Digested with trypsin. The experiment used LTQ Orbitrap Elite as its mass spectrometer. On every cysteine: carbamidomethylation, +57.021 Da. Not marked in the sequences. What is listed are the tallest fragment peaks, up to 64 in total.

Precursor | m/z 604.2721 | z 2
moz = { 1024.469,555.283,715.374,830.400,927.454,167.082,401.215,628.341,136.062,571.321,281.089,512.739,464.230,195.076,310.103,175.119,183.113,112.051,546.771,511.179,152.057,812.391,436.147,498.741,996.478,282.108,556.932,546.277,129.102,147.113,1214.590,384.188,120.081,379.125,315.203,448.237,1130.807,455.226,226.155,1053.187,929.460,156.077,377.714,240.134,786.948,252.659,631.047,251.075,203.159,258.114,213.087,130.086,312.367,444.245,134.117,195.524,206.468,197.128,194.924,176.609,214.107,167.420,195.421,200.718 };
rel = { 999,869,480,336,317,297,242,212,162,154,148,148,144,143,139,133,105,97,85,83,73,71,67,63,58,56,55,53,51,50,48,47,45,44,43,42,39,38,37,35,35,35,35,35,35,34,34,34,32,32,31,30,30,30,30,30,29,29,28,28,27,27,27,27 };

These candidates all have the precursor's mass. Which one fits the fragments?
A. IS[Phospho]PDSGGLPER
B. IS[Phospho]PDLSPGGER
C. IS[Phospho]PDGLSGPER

The answer is A, IS[Phospho]PDSGGLPER.

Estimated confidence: confident, 99%
Matched peaks:
175.119  y1
401.215  y3
571.321  y5
628.341  y6
715.374  y7
830.400  y8
927.454  y9
464.230  y9(2+)
281.089  b2
384.188  y3-17
812.391  y8-18
455.226  y9-18(2+)
996.478  y10-98
498.741  y10-98(2+)
183.113  b2-98
555.283  p-98(2+)
213.087  int. PD